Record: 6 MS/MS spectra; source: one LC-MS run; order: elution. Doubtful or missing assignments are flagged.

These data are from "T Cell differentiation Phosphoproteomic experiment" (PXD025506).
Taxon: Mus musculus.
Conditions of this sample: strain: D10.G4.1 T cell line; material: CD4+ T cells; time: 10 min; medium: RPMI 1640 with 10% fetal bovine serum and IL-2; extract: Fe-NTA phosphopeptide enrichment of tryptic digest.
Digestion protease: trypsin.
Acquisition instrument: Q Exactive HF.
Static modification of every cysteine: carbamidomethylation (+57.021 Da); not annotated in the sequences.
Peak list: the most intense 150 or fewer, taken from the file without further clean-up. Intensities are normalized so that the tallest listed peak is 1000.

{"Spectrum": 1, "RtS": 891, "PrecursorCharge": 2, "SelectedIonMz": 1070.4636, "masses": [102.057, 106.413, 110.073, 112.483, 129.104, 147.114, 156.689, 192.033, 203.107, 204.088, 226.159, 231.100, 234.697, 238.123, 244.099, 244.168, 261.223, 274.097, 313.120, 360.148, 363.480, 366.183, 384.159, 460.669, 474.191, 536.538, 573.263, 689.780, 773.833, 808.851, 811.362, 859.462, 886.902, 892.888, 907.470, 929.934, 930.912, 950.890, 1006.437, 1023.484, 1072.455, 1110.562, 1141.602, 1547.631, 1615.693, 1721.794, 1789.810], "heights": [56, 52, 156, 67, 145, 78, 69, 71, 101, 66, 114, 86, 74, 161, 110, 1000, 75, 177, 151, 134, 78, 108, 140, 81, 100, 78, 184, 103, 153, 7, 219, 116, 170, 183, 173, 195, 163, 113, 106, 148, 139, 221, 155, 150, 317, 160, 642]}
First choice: TEENVSDGS[Phospho]PNAGTVEQTPK [65%] or TEENVS[Phospho]DGSPNAGTVEQTPK [25%]
Explained peaks for the leading candidate:
- 147.114: y1
- 244.168: y2
- 859.462: y8
- 1141.602: y11
- 231.100: b2
- 360.148: b3
- 474.191: b4
- 573.263: b5
- 129.104: y1-H2O
- 226.159: y2-H2O
- 203.107: a2
- 102.057: immonium E

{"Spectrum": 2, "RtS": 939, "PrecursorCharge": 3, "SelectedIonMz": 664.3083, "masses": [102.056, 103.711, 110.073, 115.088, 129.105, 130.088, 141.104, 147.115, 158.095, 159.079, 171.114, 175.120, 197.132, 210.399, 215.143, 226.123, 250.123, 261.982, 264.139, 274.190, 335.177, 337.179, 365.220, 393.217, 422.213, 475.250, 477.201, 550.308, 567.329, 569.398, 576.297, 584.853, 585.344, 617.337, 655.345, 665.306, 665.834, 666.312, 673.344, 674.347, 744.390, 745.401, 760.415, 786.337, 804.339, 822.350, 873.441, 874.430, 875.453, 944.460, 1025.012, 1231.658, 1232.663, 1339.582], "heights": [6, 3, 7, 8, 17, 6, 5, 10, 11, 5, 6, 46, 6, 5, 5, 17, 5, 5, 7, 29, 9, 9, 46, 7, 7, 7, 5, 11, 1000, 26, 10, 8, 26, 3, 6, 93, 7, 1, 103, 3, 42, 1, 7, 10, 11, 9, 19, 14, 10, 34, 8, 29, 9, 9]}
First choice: KSS[Phospho]PPASSPQAEAPTGGWR [45%] or KSSPPASS[Phospho]PQAEAPTGGWR [20%] or KS[Phospho]SPPASSPQAEAPTGGWR [15%] or KSSPPAS[Phospho]SPQAEAPTGGWR [5%]
Explained peaks for the leading candidate:
- 175.120: y1
- 475.250: y4
- 576.297: y5
- 673.344: y6
- 337.179: y6^2+
- 744.390: y7
- 944.460: y9
- 822.350: b8
- 158.095: y1-NH3
- 550.308: b6-H3PO4
- 804.339: b8-H2O
- 102.056: immonium E
- 674.347: y6 M+1

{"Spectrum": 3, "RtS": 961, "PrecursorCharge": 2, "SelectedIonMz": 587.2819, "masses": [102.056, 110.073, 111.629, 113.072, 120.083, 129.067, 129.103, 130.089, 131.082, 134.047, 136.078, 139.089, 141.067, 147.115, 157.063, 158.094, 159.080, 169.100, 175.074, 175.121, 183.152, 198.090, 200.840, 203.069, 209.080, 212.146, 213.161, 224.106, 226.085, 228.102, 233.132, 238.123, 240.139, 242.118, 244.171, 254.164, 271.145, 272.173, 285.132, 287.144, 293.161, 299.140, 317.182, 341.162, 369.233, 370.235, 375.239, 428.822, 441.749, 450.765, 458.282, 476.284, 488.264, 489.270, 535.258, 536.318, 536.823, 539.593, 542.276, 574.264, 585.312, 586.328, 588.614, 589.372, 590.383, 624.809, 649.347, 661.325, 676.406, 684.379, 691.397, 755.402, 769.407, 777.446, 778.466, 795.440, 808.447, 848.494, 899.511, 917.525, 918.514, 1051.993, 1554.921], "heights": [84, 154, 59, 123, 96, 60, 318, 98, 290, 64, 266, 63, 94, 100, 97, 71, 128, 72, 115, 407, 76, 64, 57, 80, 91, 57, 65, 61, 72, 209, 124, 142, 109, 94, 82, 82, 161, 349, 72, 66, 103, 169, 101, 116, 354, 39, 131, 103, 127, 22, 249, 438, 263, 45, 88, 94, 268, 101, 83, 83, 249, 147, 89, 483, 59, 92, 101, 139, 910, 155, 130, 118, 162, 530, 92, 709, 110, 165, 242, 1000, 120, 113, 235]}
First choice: SAS[Phospho]ATSLTLSR [95%]
Explained peaks:
- 175.121: y1
- 375.239: y3
- 476.284: y4
- 589.372: y5
- 676.406: y6
- 848.494: y8
- 159.080: b2
- 158.094: y1-NH3
- 535.258: y10-NH3^2+
- 141.067: b2-H2O
- 228.102: b3-H3PO4
- 299.140: b4-H3PO4
- 131.082: a2

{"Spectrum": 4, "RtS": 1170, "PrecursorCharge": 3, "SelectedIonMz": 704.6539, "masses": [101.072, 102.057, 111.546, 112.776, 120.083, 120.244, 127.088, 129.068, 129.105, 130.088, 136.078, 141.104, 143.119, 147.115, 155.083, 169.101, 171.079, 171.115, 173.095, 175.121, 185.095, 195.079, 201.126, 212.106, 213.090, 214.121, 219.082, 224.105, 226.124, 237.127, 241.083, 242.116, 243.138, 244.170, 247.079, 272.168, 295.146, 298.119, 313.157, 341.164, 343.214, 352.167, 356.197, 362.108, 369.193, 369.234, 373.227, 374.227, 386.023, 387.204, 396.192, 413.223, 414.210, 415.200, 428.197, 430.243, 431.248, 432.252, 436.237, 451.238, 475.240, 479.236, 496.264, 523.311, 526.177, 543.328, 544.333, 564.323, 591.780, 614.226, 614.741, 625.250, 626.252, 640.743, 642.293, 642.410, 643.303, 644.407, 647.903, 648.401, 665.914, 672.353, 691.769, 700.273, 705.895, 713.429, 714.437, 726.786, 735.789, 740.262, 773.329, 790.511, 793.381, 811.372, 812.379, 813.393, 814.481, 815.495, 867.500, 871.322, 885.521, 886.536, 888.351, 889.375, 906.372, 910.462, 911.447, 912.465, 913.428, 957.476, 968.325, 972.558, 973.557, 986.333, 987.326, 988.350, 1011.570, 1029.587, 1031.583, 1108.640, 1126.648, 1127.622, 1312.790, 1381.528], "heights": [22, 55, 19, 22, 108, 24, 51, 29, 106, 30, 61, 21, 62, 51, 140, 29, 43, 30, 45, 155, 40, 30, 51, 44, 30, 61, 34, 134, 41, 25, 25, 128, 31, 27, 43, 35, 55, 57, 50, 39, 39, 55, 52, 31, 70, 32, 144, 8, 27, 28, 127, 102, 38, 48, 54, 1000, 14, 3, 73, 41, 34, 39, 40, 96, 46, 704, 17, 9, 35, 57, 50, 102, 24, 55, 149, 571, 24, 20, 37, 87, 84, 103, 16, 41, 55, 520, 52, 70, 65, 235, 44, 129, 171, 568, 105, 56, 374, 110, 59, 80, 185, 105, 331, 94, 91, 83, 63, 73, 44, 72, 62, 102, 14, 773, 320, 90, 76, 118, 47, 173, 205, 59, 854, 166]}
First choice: SRS[Phospho]DVDMDPGSATAVLGPTR [50%] or S[Phospho]RSDVDMDPGSATAVLGPTR [45%]
Explained peaks for the leading candidate:
- 175.121: y1
- 373.227: y3
- 430.243: y4
- 543.328: y5
- 272.168: y5^2+
- 642.410: y6
- 713.429: y7
- 814.481: y8
- 885.521: y9
- 972.558: y10
- 1029.587: y11
- 1126.648: y12
- 526.177: b4
- 625.250: b5
- 740.262: b6
- 871.322: b7
- 986.333: b8
- 614.226: b11^2+
- 700.273: b13^2+
- 735.789: b14^2+
- 356.197: y3-NH3
- 413.223: y4-NH3
- 867.500: y9-H2O
- 1011.570: y11-H2O
- 1108.640: y12-H2O
- 313.157: b3-H3PO4
- 428.197: b4-H3PO4
- 642.293: b6-H3PO4
- 773.329: b7-H3PO4
- 888.351: b8-H3PO4
- 968.325: b8-H2O
- 640.743: b12-H2O^2+
- 1381.528: b13-H2O
- 691.769: b13-NH3^2+
- 726.786: b14-H2O^2+
- 127.088: PG-CO internal
- 143.119: AV-CO internal
- 155.083: PG internal
- 171.115: AV internal
- 173.095: AT internal
- 185.095: DP-CO internal
- 213.090: DP internal
- 219.082: DM-CO internal
- 224.105: PGS-H2O internal
- 242.116: PGS internal
- 247.079: DM internal
- 374.227: y3 M+1
- 431.248: y4 M+1
- 432.252: y4 M+2
- 544.333: y5 M+1
- 626.252: b5 M+1
- 643.303: b6-H3PO4 M+1
- 714.437: y7 M+1
- 973.557: y10 M+1

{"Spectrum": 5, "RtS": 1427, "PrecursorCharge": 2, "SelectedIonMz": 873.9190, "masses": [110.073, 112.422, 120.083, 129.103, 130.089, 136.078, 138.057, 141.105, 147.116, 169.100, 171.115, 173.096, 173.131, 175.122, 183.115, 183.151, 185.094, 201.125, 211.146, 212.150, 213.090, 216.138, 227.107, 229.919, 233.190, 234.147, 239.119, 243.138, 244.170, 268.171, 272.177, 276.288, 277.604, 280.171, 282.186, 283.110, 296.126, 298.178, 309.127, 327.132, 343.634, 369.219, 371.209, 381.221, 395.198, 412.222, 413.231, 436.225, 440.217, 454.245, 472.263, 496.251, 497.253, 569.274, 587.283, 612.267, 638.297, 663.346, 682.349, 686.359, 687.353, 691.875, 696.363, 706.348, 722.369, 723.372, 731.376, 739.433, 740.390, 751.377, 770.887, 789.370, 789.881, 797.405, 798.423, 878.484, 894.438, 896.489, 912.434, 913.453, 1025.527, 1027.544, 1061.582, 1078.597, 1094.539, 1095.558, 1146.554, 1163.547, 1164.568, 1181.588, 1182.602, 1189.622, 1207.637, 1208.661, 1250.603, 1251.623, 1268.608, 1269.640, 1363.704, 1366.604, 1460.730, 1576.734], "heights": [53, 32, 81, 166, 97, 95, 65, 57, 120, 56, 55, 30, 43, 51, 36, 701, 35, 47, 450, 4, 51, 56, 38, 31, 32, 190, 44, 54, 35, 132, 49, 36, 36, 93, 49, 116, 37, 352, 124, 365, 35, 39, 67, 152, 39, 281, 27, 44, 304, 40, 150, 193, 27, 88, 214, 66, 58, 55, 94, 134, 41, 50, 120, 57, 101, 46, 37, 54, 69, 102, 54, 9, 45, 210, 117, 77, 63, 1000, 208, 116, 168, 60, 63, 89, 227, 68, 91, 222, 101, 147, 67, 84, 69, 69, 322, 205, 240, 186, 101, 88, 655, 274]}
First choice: VAPLSSS[Phospho]LDTSLDFSK [80%] or VAPLSS[Phospho]SLDTSLDFSK [15%] or VAPLS[Phospho]SSLDTSLDFSK [5%]
Explained peaks for the leading candidate:
- 147.116: y1
- 234.147: y2
- 381.221: y3
- 496.251: y4
- 696.363: y6
- 797.405: y7
- 912.434: y8
- 1025.527: y9
- 1576.734: y14
- 171.115: b2
- 268.171: b3
- 1251.623: b12
- 1366.604: b13
- 129.103: y1-H2O
- 130.089: y1-NH3
- 216.138: y2-H2O
- 894.438: y8-H2O
- 1094.539: y10-H3PO4
- 1181.588: y11-H3PO4
- 1268.608: y12-H3PO4
- 120.083: immonium F
- 497.253: y4 M+1
- 1182.602: y11-H3PO4 M+1

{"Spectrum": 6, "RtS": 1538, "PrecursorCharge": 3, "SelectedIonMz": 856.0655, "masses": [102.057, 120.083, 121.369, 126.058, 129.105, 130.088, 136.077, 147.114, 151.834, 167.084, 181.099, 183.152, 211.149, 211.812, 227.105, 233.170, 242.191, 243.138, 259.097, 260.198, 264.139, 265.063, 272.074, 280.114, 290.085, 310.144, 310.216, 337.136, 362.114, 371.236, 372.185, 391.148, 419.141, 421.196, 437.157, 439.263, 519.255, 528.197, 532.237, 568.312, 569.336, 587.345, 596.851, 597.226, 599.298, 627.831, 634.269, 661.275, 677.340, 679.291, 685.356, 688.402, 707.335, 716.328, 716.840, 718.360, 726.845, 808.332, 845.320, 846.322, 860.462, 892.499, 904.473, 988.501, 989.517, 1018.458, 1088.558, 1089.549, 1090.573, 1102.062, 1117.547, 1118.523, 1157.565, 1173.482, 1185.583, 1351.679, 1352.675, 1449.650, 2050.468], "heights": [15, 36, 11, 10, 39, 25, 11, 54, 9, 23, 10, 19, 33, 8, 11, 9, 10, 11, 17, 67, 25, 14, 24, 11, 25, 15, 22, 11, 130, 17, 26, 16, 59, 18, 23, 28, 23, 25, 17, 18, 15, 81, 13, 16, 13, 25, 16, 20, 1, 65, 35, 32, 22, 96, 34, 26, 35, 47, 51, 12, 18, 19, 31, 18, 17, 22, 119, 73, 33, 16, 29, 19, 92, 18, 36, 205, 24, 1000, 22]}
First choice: ECFLEEPLVPPS[Phospho]PSSETPTELK [98%]
Explained peaks:
- 147.114: y1
- 260.198: y2
- 587.345: y5
- 688.402: y6
- 904.473: y8
- 1088.558: y10
- 1449.650: y13
- 290.085: b2
- 437.157: b3
- 679.291: b5
- 808.332: b6
- 1018.458: b8
- 1117.547: b9
- 129.105: y1-H2O
- 130.088: y1-NH3
- 242.191: y2-H2O
- 371.236: y3-H2O
- 569.336: y5-H2O
- 1157.565: y11-H3PO4
- 627.831: y12-H3PO4^2+
- 1351.679: y13-H3PO4
- 716.328: y13-H2O^2+
- 272.074: b2-H2O
- 419.141: b3-H2O
- 532.237: b4-H2O
- 661.275: b5-H2O
- 102.057: a1
- 227.105: EP internal
- 243.138: LE internal
- 259.097: EE internal
- 265.063: PS[Phospho] internal
- 310.216: PLV internal
- 362.114: PPS[Phospho] internal
- 421.196: CFL internal
- 120.083: immonium F
- 1352.675: y13-H3PO4 M+1